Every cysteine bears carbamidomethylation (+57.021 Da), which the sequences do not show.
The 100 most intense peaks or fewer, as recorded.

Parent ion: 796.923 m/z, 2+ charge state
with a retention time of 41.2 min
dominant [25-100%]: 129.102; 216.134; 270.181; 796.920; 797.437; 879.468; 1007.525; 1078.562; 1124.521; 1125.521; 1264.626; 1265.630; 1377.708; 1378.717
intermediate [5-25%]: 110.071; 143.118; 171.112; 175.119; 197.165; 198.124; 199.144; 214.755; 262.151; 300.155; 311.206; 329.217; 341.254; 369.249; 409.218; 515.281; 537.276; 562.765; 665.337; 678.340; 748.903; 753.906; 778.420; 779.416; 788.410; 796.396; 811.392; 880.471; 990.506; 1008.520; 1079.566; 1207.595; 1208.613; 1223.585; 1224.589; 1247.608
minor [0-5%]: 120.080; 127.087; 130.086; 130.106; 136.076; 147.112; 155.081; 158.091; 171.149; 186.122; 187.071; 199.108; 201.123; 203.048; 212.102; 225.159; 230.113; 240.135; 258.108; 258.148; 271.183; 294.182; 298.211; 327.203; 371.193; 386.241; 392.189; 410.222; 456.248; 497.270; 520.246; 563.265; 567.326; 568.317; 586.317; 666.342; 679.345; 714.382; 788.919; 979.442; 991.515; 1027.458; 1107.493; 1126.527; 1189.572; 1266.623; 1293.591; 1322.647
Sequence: SKLGEAQTLQQFSR [confident]
Modifications: none
Chemical formula: C68H113N21O23
Theoretical neutral mass: 1591.8318 Da
Share of listed intensity explained: 60%
Cleavages seen: 12 of 13
Neutral mass: 1591.831 Da
Peak labels: 120.080 immonium F, 143.118 internal-LG-CO, 158.091 y1-NH3, 171.112 internal-LG, 175.119 y1, 187.071 internal-GE, 198.124 b2-H2O, 199.108 b2-NH3, 212.102 internal-QT-H2O, 216.134 b2, 230.113 internal-QT, 258.108 internal-GEA, 262.151 y2, 300.155 internal-LGE, 311.206 b3-H2O, 329.217 b3, 371.193 internal-LGEA, 386.241 b4, 392.189 y3-NH3, 409.218 y3, 410.222 y3 iso1, 456.248 b9-NH3++, 497.270 b5-H2O, 515.281 b5, 520.246 y4-NH3, 537.276 y4, 586.317 b6, 665.337 y5, 666.342 y5 iso1, 714.382 b7, 778.420 y6, 779.416 y6 iso1, 788.410 precursor-NH3++, 796.920 precursor++, 879.468 y7, 880.471 y7 iso1, 990.506 y8-NH3, 991.515 y8-NH3 iso1, 1007.525 y8, 1008.520 y8 iso1, 1078.562 y9, 1079.566 y9 iso1, 1207.595 y10, 1247.608 y11-NH3, 1264.626 y11, 1265.630 y11 iso1, 1266.623 y11 iso2, 1377.708 y12, 1378.717 y12 iso1

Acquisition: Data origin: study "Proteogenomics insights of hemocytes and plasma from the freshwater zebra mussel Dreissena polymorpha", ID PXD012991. Species: Dreissena polymorpha. The protease here was trypsin. Tandem mass spectra were obtained on Q Exactive.